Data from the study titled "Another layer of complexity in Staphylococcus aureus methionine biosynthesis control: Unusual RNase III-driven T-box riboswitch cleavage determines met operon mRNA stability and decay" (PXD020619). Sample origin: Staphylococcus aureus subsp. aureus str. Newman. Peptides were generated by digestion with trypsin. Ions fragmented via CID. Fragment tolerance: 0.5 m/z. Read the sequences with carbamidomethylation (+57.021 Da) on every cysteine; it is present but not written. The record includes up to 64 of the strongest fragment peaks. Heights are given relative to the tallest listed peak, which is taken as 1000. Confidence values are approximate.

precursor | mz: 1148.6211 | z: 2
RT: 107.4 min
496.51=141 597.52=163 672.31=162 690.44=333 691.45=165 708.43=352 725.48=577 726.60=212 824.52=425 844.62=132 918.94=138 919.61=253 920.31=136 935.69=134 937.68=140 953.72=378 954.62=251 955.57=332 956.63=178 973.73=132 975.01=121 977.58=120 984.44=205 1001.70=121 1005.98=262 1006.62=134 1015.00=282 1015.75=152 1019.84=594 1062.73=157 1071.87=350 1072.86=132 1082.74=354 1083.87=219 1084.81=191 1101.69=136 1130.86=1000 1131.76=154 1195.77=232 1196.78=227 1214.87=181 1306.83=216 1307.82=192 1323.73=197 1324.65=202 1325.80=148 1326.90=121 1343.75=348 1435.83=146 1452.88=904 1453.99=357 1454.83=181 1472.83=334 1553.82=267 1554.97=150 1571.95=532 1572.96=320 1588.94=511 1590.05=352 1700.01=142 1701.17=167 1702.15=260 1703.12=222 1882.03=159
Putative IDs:
1) EEAEK(+8)LK(+8)EQLEEVGATVEIK(+8) - tentative
2) EEAEK(+8)LK(+8)EQLEEVGATVELK(+8) - tentative
The sequence fits with Ile and with Leu.
Assigned peaks, assuming the first:
  496.51 y4
  597.52 y5
  690.44 b6-18
  708.43 b6
  725.48 y7
  726.60 y7 M+1
  824.52 y8
  844.62 b7
  919.61 y16^2+
  935.69 y9-18
  953.72 y9
  954.62 y9 M+1
  955.57 b8-18
  973.73 b8
  984.44 y17^2+
  1019.84 y18^2+
  1071.87 b19^2+
  1082.74 y10
  1083.87 y10 M+1
  1101.69 b9
  1195.77 y11
  1214.87 b10
  1306.83 y12-17
  1307.82 y12-17 M+1
  1323.73 y12
  1324.65 y12 M+1
  1343.75 b11
  1435.83 y13-17
  1452.88 y13
  1453.99 y13 M+1
  1472.83 b12
  1553.82 b13-18
  1554.97 b13-18 M+1
  1571.95 b13
  1572.96 b13 M+1
  1588.94 y14
  1590.05 y14 M+1
  1700.01 b15
  1701.17 b15 M+1
  1702.15 y15
  1703.12 y15 M+1
  1882.03 b17-18